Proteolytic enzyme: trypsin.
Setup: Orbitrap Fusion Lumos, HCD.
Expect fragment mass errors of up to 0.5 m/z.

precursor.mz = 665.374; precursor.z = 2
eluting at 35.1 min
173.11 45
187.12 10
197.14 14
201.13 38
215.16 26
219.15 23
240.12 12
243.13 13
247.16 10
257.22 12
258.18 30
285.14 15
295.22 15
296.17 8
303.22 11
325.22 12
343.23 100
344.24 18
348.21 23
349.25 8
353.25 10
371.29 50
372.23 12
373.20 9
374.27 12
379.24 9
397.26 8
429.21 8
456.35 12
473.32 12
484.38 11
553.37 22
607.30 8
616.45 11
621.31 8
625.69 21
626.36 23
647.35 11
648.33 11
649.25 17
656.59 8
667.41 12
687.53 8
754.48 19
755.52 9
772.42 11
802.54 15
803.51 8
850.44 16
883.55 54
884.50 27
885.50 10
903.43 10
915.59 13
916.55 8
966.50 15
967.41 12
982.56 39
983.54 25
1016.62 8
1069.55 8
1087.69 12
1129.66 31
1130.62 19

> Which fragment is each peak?
343.23 is y3, 456.35 is y4, 553.37 is y5, 667.41 is y6, 754.48 is y7, 883.55 is y8, 982.56 is y9, 1129.66 is y10, 201.13 is b2, 348.21 is b3, 325.22 is y3-H2O, 429.21 is b4-H2O, 173.11 is a2, 656.59 is prec-H2O^2+, 755.52 is y7 iso1, 884.50 is y8 iso1, 983.54 is y9 iso1, 1130.62 is y10 iso1

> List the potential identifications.
SLFVESNPIPVK
Confidence: confident, 99%

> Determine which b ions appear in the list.
b2 and b3.